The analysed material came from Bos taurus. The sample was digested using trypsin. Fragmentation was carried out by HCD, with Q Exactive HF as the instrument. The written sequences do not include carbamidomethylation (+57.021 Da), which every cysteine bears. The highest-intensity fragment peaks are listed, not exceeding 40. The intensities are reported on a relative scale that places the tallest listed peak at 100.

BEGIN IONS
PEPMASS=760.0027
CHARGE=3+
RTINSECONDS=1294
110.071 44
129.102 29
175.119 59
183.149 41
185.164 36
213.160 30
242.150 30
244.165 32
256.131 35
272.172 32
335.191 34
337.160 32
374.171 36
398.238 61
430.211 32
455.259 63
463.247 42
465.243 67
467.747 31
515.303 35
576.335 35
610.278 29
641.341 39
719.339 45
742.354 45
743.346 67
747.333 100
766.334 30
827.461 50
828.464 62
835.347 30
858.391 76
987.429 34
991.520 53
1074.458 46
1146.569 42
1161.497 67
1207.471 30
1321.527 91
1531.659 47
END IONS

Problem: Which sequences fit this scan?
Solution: AAGHICHPLCSSEGCWGPGPK (99%)

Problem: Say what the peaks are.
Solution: 244.17 [y2] | 398.24 [y4] | 455.26 [y5] | 641.34 [y6] | 858.39 [y8] | 987.43 [y9] | 1074.46 [y10] | 1161.50 [y11] | 1321.53 [y12] | 1531.66 [y14] | 766.33 [y14++] | 337.16 [b4] | 610.28 [b6] | 747.33 [b7] | 374.17 [b7++] | 129.10 [y1-H2O] | 719.34 [a7] | 110.07 [H immonium]